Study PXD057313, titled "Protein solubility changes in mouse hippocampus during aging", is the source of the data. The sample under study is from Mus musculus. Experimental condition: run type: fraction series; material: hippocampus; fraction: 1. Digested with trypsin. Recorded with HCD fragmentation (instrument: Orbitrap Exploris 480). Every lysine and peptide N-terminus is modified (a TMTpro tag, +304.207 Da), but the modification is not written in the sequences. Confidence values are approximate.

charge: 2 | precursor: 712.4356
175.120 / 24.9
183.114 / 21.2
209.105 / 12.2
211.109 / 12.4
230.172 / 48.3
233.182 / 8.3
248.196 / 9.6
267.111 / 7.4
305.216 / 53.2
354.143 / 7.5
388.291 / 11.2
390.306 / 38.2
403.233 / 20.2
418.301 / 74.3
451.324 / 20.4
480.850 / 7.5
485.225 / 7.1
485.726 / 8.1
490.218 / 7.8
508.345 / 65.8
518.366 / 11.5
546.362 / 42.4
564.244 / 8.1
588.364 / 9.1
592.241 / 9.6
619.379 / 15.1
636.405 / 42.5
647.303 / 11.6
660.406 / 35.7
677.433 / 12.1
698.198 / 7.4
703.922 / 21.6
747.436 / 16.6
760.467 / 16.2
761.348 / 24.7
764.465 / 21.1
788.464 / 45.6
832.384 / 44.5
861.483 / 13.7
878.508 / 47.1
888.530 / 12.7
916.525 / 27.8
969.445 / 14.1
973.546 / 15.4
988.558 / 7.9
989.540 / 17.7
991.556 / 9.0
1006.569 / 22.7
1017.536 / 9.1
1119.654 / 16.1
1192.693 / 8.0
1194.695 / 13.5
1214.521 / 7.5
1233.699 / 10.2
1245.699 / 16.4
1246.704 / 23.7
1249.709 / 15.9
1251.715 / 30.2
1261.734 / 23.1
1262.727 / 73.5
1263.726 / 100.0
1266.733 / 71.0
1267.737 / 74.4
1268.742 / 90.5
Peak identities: [(451.324, "y1"), (508.345, "y2"), (636.405, "y3"), (764.465, "y4"), (878.508, "y5"), (1006.569, "y6"), (418.301, "b1"), (546.362, "b2"), (660.406, "b3"), (788.464, "b4"), (916.525, "b5"), (973.546, "b6"), (619.379, "y3-17"), (747.436, "y4-17"), (861.483, "y5-17"), (989.540, "y6-17"), (390.306, "a1"), (518.366, "a2"), (760.467, "a4"), (888.530, "a5"), (703.922, "p-17^2+"), (305.216, "intact tag")]
Interpretation: LQNQQGK
Probability: 0.99
Modified residues: only the fixed ones
Calculated monoisotopic mass: 1422.8440 Da
Precursor error: +8.9 ppm
Bonds covered: 6 of 6
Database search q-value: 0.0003
From protein: Mitochondrial glutamate carrier 2 (Slc25a18, Q9DB41)
Protein positions: 41-47
Measured neutral mass: 1422.857 Da
Order not fixed by the main ion series: none